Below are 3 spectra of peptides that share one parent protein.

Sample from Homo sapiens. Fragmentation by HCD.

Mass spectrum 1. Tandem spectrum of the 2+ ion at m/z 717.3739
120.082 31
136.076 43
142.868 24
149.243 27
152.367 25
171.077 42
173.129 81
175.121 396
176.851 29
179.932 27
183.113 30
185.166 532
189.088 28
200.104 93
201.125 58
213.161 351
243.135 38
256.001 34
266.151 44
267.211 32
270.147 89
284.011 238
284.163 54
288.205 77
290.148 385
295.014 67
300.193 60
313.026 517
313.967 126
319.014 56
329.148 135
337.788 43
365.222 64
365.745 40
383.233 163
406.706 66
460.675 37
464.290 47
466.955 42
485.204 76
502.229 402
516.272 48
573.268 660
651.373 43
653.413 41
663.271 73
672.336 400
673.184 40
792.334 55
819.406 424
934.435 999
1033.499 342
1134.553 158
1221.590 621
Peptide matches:
  VLSTVDFVAPDDR - 0.99
Interpreted peaks:
- 120.082: imm(F)
- 171.077: int. ST-H2O
- 173.129: int. LS-CO
- 175.121: y1
- 183.113: int. LS-H2O
- 185.166: a2
- 189.088: int. ST
- 201.125: int. LS
- 213.161: b2
- 290.148: y2
- 300.193: b3
- 383.233: b4-H2O
- 485.204: y4-NH3
- 502.229: y4
- 573.268: y5
- 672.336: y6
- 819.406: y7
- 934.435: y8
- 1033.499: y9
- 1134.553: y10
- 1221.590: y11

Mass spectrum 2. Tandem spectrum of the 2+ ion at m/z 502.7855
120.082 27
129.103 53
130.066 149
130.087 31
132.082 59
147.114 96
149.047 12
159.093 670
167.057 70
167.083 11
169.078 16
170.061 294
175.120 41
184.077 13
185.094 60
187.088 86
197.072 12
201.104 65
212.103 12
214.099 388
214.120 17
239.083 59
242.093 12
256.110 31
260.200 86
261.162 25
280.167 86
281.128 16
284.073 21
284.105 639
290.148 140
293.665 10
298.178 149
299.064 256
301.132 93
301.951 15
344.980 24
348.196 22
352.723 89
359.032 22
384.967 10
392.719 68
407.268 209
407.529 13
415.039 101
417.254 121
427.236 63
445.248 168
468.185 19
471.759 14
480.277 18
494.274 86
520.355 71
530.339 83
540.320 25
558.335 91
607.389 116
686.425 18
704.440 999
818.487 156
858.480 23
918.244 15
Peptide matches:
  WNPSIFLK - 0.99
Interpreted peaks:
- 120.082: imm(F)
- 129.103: y1-H2O
- 130.087: y1-NH3
- 147.114: y1
- 159.093: imm(W)
- 167.083: int. PS-H2O
- 185.094: int. PS
- 212.103: int. NP
- 260.200: y2
- 261.162: int. IF
- 280.167: int. PSI-H2O
- 284.105: b2-NH3
- 298.178: int. PSI
- 301.132: b2
- 348.196: int. SIF
- 352.723: y6++
- 407.268: y3
- 445.248: int. PSIF
- 494.274: p-NH3++
- 520.355: y4
- 558.335: int. PSIFL
- 607.389: y5
- 686.425: y6-H2O
- 704.440: y6
- 818.487: y7

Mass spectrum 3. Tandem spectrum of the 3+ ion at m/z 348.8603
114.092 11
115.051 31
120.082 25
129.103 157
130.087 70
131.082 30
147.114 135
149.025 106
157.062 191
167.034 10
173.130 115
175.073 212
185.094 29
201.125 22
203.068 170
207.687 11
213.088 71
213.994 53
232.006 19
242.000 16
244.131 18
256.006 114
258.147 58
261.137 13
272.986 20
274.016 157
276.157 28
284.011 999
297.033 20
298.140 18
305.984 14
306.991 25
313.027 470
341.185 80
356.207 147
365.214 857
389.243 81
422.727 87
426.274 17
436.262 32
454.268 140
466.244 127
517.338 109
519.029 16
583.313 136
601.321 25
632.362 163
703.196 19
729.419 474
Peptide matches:
  LSDPDKIEK - 0.99
Interpreted peaks:
- 129.103: y1-H2O
- 130.087: y1-NH3
- 147.114: y1
- 173.130: a2
- 175.073: int. SD-CO
- 185.094: int. DP-CO
- 201.125: b2
- 203.068: int. SD
- 213.088: int. DP
- 244.131: int. DK
- 258.147: y2-H2O
- 276.157: y2
- 298.140: b3-H2O
- 341.185: int. PDK
- 356.207: y6-H2O++
- 365.214: y6++
- 389.243: y3
- 422.727: y7++
- 454.268: int. PDKI
- 466.244: y8++
- 517.338: y4
- 583.313: int. PDKIE
- 632.362: y5
- 729.419: y6

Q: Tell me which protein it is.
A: tRNA-dihydrouridine(20) synthase [NAD(P)+]-like (DUS2, Q9NX74).

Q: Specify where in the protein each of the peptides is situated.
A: VLSTVDFVAPDDR (59-71), LSDPDKIEK (131-139), WNPSIFLK (247-254).

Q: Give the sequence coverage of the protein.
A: In residues: 30 of 493, or 6%.